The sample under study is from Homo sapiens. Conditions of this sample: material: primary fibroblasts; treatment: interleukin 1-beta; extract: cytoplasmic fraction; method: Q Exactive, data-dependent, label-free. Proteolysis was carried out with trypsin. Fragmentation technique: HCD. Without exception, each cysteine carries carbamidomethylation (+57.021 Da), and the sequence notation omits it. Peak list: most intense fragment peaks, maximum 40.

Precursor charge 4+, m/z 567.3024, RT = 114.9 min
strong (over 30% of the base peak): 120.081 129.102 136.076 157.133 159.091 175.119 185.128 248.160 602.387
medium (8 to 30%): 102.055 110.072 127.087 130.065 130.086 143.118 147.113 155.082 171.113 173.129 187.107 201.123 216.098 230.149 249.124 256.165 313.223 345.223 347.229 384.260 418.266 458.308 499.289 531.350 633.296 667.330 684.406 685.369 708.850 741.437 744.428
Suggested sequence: KAIADWYNEKGGM[Oxidation]ALALAVTK (99%)
PTMs: oxidation on M13 | Formula: C102H164N26O30S | Protein: RNA-binding protein RO60 (RO60, P10155) | Species: Homo sapiens | Order taken from the database: K1-I3, Y7-G12, M13-L15
Explained peaks:
102.055  Imm-E
129.102  y1-H2O
130.086  y1-NH3
136.076  Imm-Y
143.118  int(AV-CO)
147.113  y1
157.133  int(AI-CO)
159.091  Imm-W
171.113  int(AV)
185.128  int(AI)
201.123  y4-NH3++
230.149  y2-H2O
248.160  y2
256.165  int(AIA)
313.223  b3
347.229  y3
384.260  b4
418.266  y4
499.289  b5
531.350  y5
602.387  y6
667.330  b12++
685.369  b6